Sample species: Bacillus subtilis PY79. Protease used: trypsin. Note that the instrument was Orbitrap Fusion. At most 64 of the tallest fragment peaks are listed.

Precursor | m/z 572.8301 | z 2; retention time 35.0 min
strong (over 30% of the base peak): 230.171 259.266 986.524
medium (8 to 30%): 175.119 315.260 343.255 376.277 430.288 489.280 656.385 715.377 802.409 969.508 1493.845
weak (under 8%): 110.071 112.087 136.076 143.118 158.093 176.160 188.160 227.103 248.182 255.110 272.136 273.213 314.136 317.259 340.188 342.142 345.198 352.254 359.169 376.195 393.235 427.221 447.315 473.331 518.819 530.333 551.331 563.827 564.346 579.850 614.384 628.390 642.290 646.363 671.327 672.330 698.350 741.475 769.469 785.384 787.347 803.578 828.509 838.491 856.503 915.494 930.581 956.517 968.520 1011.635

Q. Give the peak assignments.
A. 112.087 (imm R-NH3); 158.093 (y1-NH3); 175.119 (y1); 230.171 (intact tag); 272.136 (y2-NH3); 314.136 (internal-SPE); 315.260 (a1); 340.188 (internal-PEL); 343.255 (b1); 359.169 (y3-NH3); 376.195 (y3); 427.221 (internal-SPEL); 430.288 (b2); 489.280 (y4); 563.827 (parent-H2O²⁺); 628.390 (a4); 656.385 (b4); 698.350 (y6-NH3); 715.377 (y6); 741.475 (a5); 769.469 (b5); 785.384 (y7-NH3); 802.409 (y7); 828.509 (a6); 838.491 (b6-H2O); 856.503 (b6)

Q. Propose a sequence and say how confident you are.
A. (tmt)-ISPELSNR
Est. probability: 99%
Also possible: none in contention

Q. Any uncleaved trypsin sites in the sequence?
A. No missed sites.